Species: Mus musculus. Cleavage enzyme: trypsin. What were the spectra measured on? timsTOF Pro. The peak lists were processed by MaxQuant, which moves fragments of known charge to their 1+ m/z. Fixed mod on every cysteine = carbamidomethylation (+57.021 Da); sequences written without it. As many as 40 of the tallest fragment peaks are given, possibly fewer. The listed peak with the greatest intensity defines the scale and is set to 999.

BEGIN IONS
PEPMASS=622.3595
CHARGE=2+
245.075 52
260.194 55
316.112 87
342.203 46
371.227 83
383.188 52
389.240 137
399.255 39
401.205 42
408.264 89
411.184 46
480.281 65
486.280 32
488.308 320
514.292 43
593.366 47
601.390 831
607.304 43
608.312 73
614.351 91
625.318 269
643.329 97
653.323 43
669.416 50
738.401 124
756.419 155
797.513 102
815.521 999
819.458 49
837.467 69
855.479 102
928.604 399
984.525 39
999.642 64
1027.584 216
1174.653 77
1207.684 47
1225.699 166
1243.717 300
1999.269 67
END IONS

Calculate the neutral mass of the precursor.
Applying (m/z − 1.00728) × 2 yields 1242.704 Da.

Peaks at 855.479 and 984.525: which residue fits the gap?
The difference is 129.046, which corresponds to glutamate (E), residue mass 129.043.

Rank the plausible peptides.
EDALK(hib)LVELK (confidence 90%)

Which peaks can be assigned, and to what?
245.08 b2 | 260.19 y2 | 316.11 b3 | 342.20 int LVE | 371.23 y3-H2O | 389.24 y3 | 399.26 y6-H2O 2+ | 408.26 y6 2+ | 411.18 b4-H2O | 488.31 y4 | 601.39 y5 | 625.32 b5-H2O | 643.33 b5 | 738.40 b6-H2O | 756.42 b6 | 797.51 y6-H2O | 815.52 y6 | 837.47 b7-H2O | 855.48 b7 | 928.60 y7 | 984.53 b8 | 999.64 y8 | 1243.72 parent

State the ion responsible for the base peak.
The ion at m/z 815.521 is y6, corresponding to the last 6 residues (KLVELK), charge 1+.

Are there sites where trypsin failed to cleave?
None present.

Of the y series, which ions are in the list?
y2, y3, y4, y5, y6, y7 and y8.

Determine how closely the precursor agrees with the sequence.
The theoretical value, m/z 622.3608, yields a relative error of -2.1 ppm.